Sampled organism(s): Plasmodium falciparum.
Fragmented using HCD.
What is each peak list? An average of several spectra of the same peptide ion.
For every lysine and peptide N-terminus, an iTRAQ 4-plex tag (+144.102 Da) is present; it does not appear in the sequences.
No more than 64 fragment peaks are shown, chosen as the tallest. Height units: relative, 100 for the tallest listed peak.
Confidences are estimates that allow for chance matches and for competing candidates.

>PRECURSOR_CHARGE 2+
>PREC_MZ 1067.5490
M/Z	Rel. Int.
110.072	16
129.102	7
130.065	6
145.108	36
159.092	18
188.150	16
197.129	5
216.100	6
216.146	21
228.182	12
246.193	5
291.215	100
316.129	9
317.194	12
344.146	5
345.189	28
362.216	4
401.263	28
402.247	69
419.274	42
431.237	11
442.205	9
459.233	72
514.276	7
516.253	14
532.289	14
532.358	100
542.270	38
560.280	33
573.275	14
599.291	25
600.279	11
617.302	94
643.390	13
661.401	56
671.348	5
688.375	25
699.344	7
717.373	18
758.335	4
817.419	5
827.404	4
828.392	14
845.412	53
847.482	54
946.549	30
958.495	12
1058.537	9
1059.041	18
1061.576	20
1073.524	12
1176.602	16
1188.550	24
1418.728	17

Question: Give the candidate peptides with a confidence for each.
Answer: AENTGVELDDVWELQK, confident, 99%

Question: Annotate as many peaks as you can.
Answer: intact tag 145.108, Imm-W 159.092, a1 188.150, NT internal 216.100, b1 216.146, y1 291.215, WE internal 316.129, a2 317.194, LDD internal 344.146, b2 345.189, y2-H2O 401.263, y2-NH3 402.247, y2 419.274, a3 431.237, b3-NH3 442.205, b3 459.233, a4 532.289, y3 532.358, b4-H2O 542.270, b4 560.280, b5-H2O 599.291, b5-NH3 600.279, b5 617.302, y4-H2O 643.390, y4 661.401, b6-NH3 699.344, a7 817.419, b7-H2O 827.404, b7-NH3 828.392, b7 845.412, y5 847.482, y6 946.549, b8 958.495, prec-H2O²⁺ 1058.537, prec-NH3²⁺ 1059.041, y7 1061.576, b9 1073.524, y8 1176.602, b10 1188.550, y10 1418.728